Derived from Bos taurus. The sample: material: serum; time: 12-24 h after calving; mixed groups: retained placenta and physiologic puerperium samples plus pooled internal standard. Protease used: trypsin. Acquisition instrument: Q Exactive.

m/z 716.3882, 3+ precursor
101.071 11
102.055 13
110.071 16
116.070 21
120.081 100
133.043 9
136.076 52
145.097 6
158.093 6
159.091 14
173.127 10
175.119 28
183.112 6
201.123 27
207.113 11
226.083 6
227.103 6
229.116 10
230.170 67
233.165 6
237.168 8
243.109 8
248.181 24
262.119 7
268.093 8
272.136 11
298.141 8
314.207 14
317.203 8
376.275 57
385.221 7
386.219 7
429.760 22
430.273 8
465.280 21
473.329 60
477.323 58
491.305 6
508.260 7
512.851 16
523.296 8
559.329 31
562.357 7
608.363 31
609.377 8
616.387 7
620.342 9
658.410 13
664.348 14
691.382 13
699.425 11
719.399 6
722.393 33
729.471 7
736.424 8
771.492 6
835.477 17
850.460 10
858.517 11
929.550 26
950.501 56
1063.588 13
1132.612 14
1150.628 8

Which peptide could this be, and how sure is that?
1. [TMT6plex]-SLEYLDLSFNQMTK[TMT6plex] (99%)

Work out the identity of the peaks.
Imm-Q	101.07
Imm-E	102.06
Imm-F	120.08
Imm-Y	136.08
int(LS-28)	173.13
int(LS-18)	183.11
int(LS)	201.12
int(LD)	229.12
cleaved tag	230.17
int(NQ)	243.11
int(FN)	262.12
b1	317.20
y1	376.28
y2	477.32
b3	559.33
y3	608.36
y4-17	719.40
b4	722.39
y4	736.42
b5	835.48
y5	850.46
b6	950.50
b7	1063.59
b8-18	1132.61
b8	1150.63